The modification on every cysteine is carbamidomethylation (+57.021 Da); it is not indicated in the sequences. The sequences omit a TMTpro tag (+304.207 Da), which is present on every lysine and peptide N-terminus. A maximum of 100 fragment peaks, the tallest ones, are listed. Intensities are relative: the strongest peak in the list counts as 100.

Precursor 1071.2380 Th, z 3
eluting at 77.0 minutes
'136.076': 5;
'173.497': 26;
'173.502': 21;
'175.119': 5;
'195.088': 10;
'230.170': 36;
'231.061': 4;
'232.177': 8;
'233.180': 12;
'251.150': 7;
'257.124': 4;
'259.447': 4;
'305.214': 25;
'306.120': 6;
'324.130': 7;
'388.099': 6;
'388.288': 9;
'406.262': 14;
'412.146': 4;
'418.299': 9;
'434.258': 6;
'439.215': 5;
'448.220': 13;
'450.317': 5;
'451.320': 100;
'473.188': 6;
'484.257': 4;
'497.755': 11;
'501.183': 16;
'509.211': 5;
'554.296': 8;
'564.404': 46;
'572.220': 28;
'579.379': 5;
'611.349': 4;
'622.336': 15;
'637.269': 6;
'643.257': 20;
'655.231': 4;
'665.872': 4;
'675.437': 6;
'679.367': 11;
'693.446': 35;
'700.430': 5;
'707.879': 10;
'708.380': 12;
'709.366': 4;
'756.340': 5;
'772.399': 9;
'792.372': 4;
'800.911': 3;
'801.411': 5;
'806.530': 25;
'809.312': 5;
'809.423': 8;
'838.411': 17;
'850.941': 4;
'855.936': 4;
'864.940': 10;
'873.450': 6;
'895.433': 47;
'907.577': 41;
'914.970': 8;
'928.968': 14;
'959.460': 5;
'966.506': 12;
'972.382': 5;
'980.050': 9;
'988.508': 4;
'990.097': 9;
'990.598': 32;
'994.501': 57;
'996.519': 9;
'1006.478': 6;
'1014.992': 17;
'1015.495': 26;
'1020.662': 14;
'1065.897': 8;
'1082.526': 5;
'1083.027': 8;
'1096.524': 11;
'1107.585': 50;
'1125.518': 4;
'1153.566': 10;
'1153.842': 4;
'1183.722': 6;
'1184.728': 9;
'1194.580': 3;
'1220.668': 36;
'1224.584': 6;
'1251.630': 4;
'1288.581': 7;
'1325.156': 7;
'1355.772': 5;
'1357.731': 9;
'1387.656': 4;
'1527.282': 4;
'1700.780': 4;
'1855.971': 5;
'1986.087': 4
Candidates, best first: {"TSESEGVLLHGEGQQGDYITLELK": "high"}
Modified residues: only the fixed ones | Explained intensity: 61% | Bonds covered: 21 of 23 | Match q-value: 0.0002 | Taxon: Rattus norvegicus
Identified fragments: 136.076 immonium Y; 195.088 int HG; 251.150 int LH; 257.124 int QQ; 305.214 intact tag; 306.120 int HGE-18; 324.130 int HGE; 406.262 b1; 451.320 y1; 564.404 y2; 622.336 b3; 675.437 y3-18; 679.367 b10(2+); 693.446 y3; 707.879 b11(2+); 708.380 b11(2+) M+1; 709.366 b4; 772.399 b12(2+); 800.911 b13(2+); 801.411 b13(2+) M+1; 806.530 y4; 838.411 b5; 855.936 b14-18(2+); 864.940 b14(2+); 895.433 b6; 907.577 y5; 928.968 b15(2+); 966.506 a7; 994.501 b7; 996.519 y15(2+); 1006.478 b17-17(2+); 1014.992 b17(2+); 1015.495 b17(2+) M+1; 1020.662 y6; 1096.524 b18(2+); 1107.585 b8; 1183.722 y7; 1194.580 b20-18(2+); 1220.668 b9; 1251.630 b21-17(2+); 1355.772 y9; 1357.731 b10

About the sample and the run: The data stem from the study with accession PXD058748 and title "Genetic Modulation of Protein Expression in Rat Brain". The biological material was derived from Rattus norvegicus. The sample: material: whole brain. Proteolysis: trypsin. Acquisition details: instrument Orbitrap Fusion, fragmentation HCD.